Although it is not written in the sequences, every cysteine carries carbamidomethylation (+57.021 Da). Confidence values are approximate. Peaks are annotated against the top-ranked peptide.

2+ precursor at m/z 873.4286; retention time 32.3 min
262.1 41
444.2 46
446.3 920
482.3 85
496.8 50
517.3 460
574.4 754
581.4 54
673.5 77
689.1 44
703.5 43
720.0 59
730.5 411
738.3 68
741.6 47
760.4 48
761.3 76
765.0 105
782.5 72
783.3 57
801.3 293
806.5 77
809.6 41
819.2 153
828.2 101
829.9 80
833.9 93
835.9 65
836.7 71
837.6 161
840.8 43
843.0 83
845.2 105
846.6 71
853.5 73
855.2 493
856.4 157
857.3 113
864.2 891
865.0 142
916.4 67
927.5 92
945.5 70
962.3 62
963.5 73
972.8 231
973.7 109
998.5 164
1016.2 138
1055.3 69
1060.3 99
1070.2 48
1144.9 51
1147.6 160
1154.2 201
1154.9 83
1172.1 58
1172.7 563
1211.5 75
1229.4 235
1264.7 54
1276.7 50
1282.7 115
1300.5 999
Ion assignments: 446.3 is y3, 517.3 is y4, 574.4 is y5, 673.5 is y6, 730.5 is y7, 801.3 is y8, 916.4 is y9, 1147.6 is y12, 1276.7 is y13, 845.2 is y17(2+), 945.5 is b10, 1172.7 is b13, 1300.5 is b15, 581.4 is b6-H2O, 927.5 is b10-H2O, 998.5 is b11-H2O, 1211.5 is b14-H2O, 1282.7 is b15-H2O, 864.2 is precursor-H2O(2+)
Matches:
  GVTVLESSGDAGVGAPCR(+14.02) (confidence 0.90)
Molecular formula: C71H120N22O27S; Theoretical neutral mass: 1744.8414 Da; Share of listed intensity explained: 59%; Cleavages seen: 10 of 17; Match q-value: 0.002; Order not fixed by the main ion series: V2-L5, S7-G9, P16-R18

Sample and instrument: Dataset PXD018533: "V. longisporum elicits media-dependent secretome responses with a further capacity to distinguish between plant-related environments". The biological source of the sample is Verticillium longisporum. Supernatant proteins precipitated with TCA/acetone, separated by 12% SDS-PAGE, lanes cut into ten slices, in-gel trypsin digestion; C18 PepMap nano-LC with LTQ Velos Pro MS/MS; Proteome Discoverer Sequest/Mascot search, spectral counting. Sample details: strain: Vl43; material: culture supernatant (exoproteome); medium: simulated xylem medium; time: 4 days in test medium after 4 days pre-culture. The peptides result from digestion with trypsin. How were the spectra acquired? On LTQ Orbitrap Velos, using CID. Low-resolution MS/MS; allow 0.5 m/z on fragment masses.